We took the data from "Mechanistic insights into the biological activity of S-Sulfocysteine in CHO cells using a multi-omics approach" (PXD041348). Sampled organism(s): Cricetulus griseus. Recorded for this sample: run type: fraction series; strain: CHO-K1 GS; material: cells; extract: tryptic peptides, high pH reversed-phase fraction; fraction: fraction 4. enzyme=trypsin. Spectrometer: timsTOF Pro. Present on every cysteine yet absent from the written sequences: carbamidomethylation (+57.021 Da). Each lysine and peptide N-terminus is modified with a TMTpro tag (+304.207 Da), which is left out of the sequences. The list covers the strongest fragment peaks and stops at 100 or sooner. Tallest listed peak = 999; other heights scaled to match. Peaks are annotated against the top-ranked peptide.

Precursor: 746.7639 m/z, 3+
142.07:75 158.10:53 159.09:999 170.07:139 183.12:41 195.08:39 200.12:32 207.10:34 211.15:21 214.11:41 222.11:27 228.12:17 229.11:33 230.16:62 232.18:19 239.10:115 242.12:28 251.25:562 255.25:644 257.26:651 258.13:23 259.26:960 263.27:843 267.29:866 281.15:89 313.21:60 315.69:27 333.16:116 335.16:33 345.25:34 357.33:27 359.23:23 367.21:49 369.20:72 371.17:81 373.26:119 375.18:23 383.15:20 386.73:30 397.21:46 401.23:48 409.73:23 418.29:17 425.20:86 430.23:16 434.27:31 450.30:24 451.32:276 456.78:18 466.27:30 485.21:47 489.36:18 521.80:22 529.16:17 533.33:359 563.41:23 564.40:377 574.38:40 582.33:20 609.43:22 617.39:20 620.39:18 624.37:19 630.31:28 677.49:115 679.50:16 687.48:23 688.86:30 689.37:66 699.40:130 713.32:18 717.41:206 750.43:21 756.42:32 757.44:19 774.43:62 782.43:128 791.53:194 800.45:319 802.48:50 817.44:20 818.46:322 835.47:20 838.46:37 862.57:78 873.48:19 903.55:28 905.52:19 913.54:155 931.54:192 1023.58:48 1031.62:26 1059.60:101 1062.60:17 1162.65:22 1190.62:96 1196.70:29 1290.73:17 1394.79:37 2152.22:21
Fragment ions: immonium W (159.09), b1 (418.29), int(STLQ) (430.23), y1 (451.32), b2 (533.33), y2 (564.40), y3 (677.49), b4-H2O (699.40), b4 (717.41), y4 (791.53), b5-H2O (800.45), b5 (818.46), y5 (862.57), a6 (903.55), b6-H2O (913.54), b6 (931.54), y6-NH3 (1031.62), b7 (1059.60)
Putative peptide: IDPSTLQMWANILK (very strong)
Modified residues: only the fixed ones; Theoretical neutral mass: 2237.2739 Da; Intensity explained: 34%; Protein: UDP-N-acetylglucosamine--peptide N-acetylglucosaminyltransferase 110 kDa subunit (Ogt, A0A8C2LUQ3); Position in protein: 853-866; Residues the ladder does not order: P3-S4, M8-W9